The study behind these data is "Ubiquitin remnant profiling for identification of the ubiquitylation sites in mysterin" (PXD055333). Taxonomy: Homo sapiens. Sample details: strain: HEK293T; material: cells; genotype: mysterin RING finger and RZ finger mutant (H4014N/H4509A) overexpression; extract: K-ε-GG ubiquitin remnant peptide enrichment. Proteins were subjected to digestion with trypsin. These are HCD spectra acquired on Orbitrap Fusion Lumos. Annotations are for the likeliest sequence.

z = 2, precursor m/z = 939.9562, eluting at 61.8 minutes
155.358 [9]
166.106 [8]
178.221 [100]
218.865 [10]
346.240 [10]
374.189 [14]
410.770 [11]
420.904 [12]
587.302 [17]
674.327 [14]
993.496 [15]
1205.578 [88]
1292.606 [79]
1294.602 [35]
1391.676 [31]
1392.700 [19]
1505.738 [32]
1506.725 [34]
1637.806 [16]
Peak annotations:
  1205.578 y10
  1292.606 y11
  1505.738 y13
  1391.676 y12
  587.302 b4
  993.496 y8
  674.327 b5
  374.189 b2
Assignment: K[GG]MNVSPDVNYEELAR (fairly high)
Modifications: a diglycine remnant of ubiquitin on K1 | Chemical formula: C79H127N23O28S | Theoretical neutral mass: 1877.8942 Da | Mass error: +2.0 ppm | Share of listed intensity explained: 52% | Cleavages seen: 5 of 14 | Protein: 26S proteasome regulatory subunit 6A (PSMC3, P17980) | Precursor neutral mass: 1877.898 Da | Residues the ladder does not order: K1-M2, P6-D7, V8-R15